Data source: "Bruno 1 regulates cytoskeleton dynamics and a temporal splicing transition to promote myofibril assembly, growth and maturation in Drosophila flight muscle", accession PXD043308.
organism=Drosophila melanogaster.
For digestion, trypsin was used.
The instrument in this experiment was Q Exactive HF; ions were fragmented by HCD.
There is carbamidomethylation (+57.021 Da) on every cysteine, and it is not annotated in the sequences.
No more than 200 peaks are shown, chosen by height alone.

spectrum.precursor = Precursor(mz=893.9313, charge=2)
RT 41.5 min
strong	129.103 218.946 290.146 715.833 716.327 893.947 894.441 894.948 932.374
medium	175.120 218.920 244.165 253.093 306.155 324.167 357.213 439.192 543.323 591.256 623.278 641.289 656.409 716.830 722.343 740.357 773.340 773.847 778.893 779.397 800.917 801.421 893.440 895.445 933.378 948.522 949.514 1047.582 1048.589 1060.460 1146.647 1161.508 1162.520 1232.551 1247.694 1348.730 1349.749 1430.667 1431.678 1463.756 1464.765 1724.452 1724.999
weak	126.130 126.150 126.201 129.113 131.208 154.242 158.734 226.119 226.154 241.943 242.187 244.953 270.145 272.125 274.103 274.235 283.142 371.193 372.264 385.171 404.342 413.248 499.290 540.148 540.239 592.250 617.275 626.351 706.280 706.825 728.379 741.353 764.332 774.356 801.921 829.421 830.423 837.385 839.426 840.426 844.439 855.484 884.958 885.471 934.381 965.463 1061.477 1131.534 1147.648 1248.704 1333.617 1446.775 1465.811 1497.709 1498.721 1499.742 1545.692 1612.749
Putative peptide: IKDPTATKPEDWDDR [very high]
Theoretical neutral mass: 1785.8533 Da
Explained intensity: 36%
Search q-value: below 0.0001
Organism: Drosophila melanogaster
Annotated peaks: y1 at 175.12 | y2 at 290.15 | y4 at 591.26 | y5 at 706.28 | y7 at 932.37 | y8 at 1060.46 | y9 at 1161.51 | y10 at 1232.55 | y11 at 1333.62 | y12 at 1430.67 | y12^2+ at 715.83 | y13 at 1545.69 | y13^2+ at 773.34 | y14^2+ at 837.39 | b2 at 242.19 | b3 at 357.21 | b6 at 626.35 | b8 at 855.48 | b13 at 1497.71 | b14 at 1612.75 | y12-H2O^2+ at 706.83 | y13-H2O^2+ at 764.33 | b13-H2O^2+ at 740.36 | internal KP at 226.15 | internal PTA at 270.15 | internal PTAT at 371.19 | internal DPTA at 385.17 | internal PTATK at 499.29 | immonium R at 129.11 | y13^2+ 13C at 773.85 | y7 13C at 933.38 | y7 13C2 at 934.38 | y9 13C at 1162.52 | y12 13C at 1431.68 | b13 13C at 1498.72
Apparently also in the isolation window: VSHDTTVVYELGNKPK, 2+, precursor 893.98. Ions: y2 at 244.17 | b3 at 324.17 | y3 at 372.26 | b4 at 439.19 | b5 at 540.24 | y5 at 543.32 | b6 at 641.29 | y6 at 656.41 | b8 at 839.43 | y9 at 1047.58 | b10 at 1131.53 | y10 at 1146.65 | y11 at 1247.69